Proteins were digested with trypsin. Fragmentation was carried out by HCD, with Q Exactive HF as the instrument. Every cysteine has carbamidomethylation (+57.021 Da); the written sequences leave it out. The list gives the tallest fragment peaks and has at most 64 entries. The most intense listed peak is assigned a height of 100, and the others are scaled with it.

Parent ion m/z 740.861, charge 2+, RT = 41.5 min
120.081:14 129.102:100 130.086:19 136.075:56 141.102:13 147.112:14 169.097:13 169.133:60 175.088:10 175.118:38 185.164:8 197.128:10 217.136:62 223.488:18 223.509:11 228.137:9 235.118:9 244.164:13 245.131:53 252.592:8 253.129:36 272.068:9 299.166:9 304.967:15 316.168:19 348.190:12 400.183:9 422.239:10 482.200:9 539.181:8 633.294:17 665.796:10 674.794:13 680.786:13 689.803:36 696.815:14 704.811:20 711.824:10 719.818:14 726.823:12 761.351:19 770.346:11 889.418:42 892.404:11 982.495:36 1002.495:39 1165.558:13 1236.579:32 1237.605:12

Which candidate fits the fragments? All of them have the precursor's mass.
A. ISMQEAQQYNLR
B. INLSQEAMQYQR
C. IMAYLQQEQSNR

C, IMAYLQQEQSNR. b and y ions that find a matching peak: 1 for A, 2 for B and 9 for C.

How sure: secure
Fragment ions: immonium Y = 136.075; y1 = 175.118; a2 = 217.136; b2 = 245.131; b3 = 316.168; int(AYL) = 348.190; y5 = 633.294; y6 = 761.351; y7 = 889.418; y8 = 1002.495; y9 = 1165.558; y10 = 1236.579